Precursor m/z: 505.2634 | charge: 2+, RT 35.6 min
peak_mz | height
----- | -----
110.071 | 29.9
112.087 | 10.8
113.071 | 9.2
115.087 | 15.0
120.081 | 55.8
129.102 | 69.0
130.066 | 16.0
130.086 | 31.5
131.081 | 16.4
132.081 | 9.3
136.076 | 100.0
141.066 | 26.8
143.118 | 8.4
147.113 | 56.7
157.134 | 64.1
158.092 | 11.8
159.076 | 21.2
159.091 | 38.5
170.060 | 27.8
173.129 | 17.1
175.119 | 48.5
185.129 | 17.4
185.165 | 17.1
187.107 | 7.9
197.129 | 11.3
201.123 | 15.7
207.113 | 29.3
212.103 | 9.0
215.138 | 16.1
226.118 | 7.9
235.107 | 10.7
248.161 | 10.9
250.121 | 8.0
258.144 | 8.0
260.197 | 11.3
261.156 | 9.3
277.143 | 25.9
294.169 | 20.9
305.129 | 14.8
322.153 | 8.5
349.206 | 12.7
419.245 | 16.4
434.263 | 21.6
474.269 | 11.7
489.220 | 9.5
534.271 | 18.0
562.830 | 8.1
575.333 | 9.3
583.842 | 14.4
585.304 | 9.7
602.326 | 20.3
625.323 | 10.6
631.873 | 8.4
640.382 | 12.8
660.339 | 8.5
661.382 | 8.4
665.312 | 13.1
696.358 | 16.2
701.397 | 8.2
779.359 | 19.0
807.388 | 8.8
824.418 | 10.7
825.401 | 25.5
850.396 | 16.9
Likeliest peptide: ALEAFETTK (near certain, 99%)
Formula: C45H72N10O16; Precursor mass error: -0.5 ppm; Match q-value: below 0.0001; Protein match: Sorbitol dehydrogenase (SORD, G1T704); Location: 330-338; Species: Oryctolagus cuniculus
Fragment assignments: 147.113 is y1, 248.161 is y2, 349.206 is y3, 625.323 is y5, 696.358 is y6, 825.401 is y7, 185.129 is b2, 129.102 is y1-18, 130.086 is y1-17, 807.388 is y7-18, 157.134 is a2, 120.081 is immonium F
Looks chimeric with: ASANMDLMR (2+), giving 159.076 is b2, 175.119 is y1, 419.245 is y3, 534.271 is y4, 665.312 is y5, 779.359 is y6, 850.396 is y7

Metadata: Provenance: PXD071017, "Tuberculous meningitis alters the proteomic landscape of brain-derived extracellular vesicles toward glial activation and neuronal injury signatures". The sample under study is from Oryctolagus cuniculus. Proteins were cut into peptides with trypsin. Data were collected on Orbitrap Exploris 240.